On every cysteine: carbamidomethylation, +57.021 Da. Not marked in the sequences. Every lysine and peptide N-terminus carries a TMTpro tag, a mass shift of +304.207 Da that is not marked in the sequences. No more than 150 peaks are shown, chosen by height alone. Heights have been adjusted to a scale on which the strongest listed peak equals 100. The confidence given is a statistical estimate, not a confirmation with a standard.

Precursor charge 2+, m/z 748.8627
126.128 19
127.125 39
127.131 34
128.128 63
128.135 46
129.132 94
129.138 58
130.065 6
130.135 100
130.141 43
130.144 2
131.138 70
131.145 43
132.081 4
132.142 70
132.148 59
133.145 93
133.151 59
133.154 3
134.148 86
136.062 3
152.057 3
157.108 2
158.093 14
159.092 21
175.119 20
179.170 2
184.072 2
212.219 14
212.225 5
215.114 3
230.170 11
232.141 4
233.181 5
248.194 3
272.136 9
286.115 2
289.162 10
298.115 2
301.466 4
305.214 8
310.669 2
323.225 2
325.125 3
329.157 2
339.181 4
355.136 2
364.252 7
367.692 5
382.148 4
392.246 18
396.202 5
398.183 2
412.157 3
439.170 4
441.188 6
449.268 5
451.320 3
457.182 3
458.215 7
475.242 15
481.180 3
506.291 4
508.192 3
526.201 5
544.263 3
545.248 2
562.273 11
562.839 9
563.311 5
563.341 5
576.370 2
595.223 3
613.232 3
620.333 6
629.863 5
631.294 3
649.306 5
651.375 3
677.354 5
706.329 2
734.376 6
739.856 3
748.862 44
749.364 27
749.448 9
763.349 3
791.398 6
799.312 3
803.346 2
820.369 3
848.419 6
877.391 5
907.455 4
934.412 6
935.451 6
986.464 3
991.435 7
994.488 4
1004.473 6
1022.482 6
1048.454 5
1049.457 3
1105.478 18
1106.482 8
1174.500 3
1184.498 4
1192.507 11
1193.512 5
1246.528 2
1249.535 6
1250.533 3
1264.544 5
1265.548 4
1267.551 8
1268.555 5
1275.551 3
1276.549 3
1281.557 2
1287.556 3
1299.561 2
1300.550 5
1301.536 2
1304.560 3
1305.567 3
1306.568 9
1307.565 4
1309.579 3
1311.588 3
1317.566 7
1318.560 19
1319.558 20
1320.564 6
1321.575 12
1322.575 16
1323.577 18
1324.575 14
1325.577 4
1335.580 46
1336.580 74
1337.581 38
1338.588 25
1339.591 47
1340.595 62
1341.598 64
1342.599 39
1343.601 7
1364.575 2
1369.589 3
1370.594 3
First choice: SGGGGGGGGSWGGRS
Conf.: very strong
Monoisotopic mass: 1495.7089 Da | Error: +1.3 ppm | Intensity explained: 58% | From protein: Heterogeneous nuclear ribonucleoprotein A0 (Hnrnpa0, Q9CX86) | Protein positions: 273-287 | Organism: Mus musculus | Measured neutral mass: 1495.711 Da | Termini: one end was not made by the enzyme
Explained peaks: [(562.273, "y5"), (649.306, "y6"), (706.329, "y7"), (763.349, "y8"), (820.369, "y9"), (877.391, "y10"), (934.412, "y11"), (991.435, "y12"), (1048.454, "y13"), (1105.478, "y14"), (392.246, "b1"), (449.268, "b2"), (506.291, "b3"), (563.311, "b4"), (620.333, "b5"), (677.354, "b6"), (734.376, "b7"), (791.398, "b8"), (848.419, "b9"), (935.451, "b10"), (544.263, "y5-H2O"), (545.248, "y5-NH3"), (631.294, "y6-H2O"), (803.346, "y9-NH3"), (364.252, "a1"), (907.455, "a10"), (739.856, "prec-H2O++"), (748.862, "prec++"), (159.092, "imm. W"), (305.214, "cleaved tag"), (126.128, "reporter"), (127.125, "reporter"), (127.131, "reporter"), (128.128, "reporter"), (128.135, "reporter"), (129.132, "reporter"), (129.138, "reporter"), (130.135, "reporter"), (130.141, "reporter"), (130.144, "reporter"), (131.138, "reporter"), (131.145, "reporter"), (132.142, "reporter"), (132.148, "reporter"), (133.145, "reporter"), (133.151, "reporter"), (133.154, "reporter"), (134.148, "reporter"), (749.364, "prec++ M+1"), (1049.457, "y13 M+1"), (1106.482, "y14 M+1")]

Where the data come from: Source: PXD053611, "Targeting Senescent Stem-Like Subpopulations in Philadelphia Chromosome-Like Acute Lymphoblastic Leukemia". Species sampled: Mus musculus. The sample: run type: fraction series; material: leukemia cells from xenograft; health: CRLF2-rearranged Ph-like B-cell acute lymphoblastic leukemia; treatment: ruxolitinib in vivo; extract: TiO2 phosphopeptide enrichment; mixed channels: ruxolitinib 0, 3, 7, 28, 56 days in two xenograft models; fraction: 20. Proteolytic enzyme: trypsin. Tandem mass spectra were obtained on Q Exactive HF by means of HCD fragmentation.